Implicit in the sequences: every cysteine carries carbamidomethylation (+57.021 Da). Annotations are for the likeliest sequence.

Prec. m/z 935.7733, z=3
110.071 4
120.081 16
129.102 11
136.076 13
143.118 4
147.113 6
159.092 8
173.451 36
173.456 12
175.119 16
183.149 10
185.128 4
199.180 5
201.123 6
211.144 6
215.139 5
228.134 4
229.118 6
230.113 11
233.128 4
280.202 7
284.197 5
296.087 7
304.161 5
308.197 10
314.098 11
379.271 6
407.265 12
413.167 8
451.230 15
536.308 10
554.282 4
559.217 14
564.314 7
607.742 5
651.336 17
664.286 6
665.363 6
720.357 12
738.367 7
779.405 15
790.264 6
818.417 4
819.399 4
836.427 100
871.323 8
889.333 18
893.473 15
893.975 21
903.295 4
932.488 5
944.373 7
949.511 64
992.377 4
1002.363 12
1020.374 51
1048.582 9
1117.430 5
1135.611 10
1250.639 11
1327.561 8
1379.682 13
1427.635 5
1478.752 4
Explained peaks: 175.119 = y1 +R | 304.161 = y2 +E | 451.230 = y3 +F | 564.314 = y4 +L | 665.363 = y5 +T | 779.405 = y6 +N | 836.427 = y7 +G | 949.511 = y8 +L | 1048.582 = y9 +V | 1135.611 = y10 +S | 1250.639 = y11 +D | 1379.682 = y12 +E | 1478.752 = y13 +V | 893.473 = y16++ +PPL | 1020.374 = b9 | 1117.430 = b10 +P | 559.217 = b10++ | 607.742 = b11++ +P | 1327.561 = b12 +L | 664.286 = b12++ | 818.417 = y7-H2O | 819.399 = y7-NH3 | 932.488 = y8-NH3 | 1002.363 = b9-H2O | 992.377 = a9 | 183.149 = internal-PL-CO | 201.123 = internal-VE-CO | 211.144 = internal-PL | 215.139 = internal-TL | 229.118 = internal-VE | 308.197 = internal-PPL | 407.265 = internal-PPLV | 536.308 = internal-PPLVE | 554.282 = internal-PLVED | 651.336 = internal-PPLVED | 110.071 = Imm-H | 120.081 = Imm-F | 893.975 = y16++ M+1
ID: VSFDHDGDM[Oxidation]PPLVEDSVLGNTLFER (tentative) / VSFDH[Oxidation]DGDMPPLVEDSVLGNTLFER (tentative)
Protein match: Hydrogenase-4 component I, small subunit (hyfI, A0AA86AN04)
Protein positions: 162-186
Species: Sulfurospirillum multivorans
Measured neutral mass: 2804.298 Da

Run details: Species in the dataset: Sulfurospirillum multivorans and Sulfurospirillum cavolei NBRC 109482. Conditions of this sample: material: cells; extract: crude extract, short SDS gel cleanup. Proteins were proteolysed with trypsin. Instrument: Orbitrap Fusion; fragmentation: HCD.